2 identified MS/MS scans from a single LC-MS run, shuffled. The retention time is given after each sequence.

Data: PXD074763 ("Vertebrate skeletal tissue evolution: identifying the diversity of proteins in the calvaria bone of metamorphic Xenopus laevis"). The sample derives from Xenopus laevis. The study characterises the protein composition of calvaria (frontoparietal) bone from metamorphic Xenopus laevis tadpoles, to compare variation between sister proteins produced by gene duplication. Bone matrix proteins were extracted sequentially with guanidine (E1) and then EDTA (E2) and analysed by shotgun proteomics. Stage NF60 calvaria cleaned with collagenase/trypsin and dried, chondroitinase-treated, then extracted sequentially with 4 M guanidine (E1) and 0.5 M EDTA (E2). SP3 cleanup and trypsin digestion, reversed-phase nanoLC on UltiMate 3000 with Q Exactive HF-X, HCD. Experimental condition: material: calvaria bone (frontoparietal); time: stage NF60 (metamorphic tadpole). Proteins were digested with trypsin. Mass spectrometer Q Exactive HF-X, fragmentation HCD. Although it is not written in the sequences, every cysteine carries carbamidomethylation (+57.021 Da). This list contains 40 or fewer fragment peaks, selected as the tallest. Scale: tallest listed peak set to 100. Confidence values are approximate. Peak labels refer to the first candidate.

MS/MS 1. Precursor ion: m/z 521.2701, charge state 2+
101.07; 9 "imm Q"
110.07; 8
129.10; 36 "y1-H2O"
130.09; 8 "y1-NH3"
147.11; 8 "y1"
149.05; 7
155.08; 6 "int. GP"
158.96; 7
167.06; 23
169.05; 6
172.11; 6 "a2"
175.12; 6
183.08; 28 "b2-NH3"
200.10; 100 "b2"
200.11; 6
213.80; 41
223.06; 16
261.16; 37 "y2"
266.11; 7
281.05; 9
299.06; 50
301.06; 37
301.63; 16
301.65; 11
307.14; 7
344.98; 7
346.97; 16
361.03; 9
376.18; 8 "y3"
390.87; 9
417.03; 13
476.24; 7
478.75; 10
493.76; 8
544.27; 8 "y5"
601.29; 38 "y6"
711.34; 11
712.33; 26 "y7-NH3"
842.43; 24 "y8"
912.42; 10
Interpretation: AQIQGPAN(+0.98)NK
Match probability: 0.95
Retention time: 13.3 min

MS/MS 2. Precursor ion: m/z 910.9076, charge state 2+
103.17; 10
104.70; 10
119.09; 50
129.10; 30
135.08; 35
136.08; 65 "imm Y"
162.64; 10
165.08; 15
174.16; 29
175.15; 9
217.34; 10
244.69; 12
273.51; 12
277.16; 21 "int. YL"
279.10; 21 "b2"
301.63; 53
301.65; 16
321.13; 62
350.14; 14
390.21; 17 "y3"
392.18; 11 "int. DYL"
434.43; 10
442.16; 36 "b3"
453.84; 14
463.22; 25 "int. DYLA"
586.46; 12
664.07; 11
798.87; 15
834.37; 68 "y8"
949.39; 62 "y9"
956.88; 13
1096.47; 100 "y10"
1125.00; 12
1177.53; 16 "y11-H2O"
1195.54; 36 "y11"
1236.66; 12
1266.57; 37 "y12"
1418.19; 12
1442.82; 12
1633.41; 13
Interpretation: YDYLAVFN(+0.98)GGQSDNTR
Match probability: 0.99
Retention time: 48.2 min